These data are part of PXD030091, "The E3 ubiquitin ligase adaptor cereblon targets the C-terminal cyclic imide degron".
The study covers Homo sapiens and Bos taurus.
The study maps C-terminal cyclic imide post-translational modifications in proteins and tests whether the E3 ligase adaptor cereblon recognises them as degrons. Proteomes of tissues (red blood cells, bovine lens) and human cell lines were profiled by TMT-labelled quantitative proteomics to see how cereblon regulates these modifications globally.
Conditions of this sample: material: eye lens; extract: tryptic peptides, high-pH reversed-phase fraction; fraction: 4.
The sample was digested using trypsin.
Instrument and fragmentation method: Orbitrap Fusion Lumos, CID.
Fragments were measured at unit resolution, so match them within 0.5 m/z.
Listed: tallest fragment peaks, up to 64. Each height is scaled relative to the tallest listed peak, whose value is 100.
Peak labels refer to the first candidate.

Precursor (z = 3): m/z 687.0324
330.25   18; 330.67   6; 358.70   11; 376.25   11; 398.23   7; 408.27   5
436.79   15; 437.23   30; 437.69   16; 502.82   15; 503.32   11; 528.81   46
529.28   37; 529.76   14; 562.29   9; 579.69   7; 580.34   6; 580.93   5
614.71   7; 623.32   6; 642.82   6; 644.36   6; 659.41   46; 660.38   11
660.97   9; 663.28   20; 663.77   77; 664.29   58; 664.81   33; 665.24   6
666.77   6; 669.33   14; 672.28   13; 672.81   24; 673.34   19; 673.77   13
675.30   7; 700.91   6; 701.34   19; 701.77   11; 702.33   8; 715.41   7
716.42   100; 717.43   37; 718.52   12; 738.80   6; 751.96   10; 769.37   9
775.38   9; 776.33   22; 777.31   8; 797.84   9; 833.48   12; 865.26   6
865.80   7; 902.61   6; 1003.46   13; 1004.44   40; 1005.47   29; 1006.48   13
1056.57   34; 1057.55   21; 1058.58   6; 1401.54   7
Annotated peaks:
376.25: y1
562.29: y2
659.41: y3
330.25: y3++
716.42: y4
358.70: y4++
408.27: y5++
902.61: y6
1056.57: y8
528.81: y8++
642.82: y10++
775.38: b5
436.79: b6++
1003.46: b7
672.81: b11++
701.34: b12++
644.36: b4-NH3
663.28: b11-H2O++
833.48: b14-H2O++
660.38: y3 iso1
717.43: y4 iso1
1057.55: y8 iso1
Interpretation: [+229.1629]-MAQTNPMPGSVGPWK[+229.1629], 99%
PTMs: a TMT 6/10/11-plex tag on the N-terminus and a TMT 6/10/11-plex tag on K15
Mass error: -2.1 ppm
Intensity explained: 43%
Cleavages seen: 9 of 14
Protein match: Beta-crystallin A3 (CRYBA1, P11843)
Position in protein: 18-32
Measured neutral mass: 2058.075 Da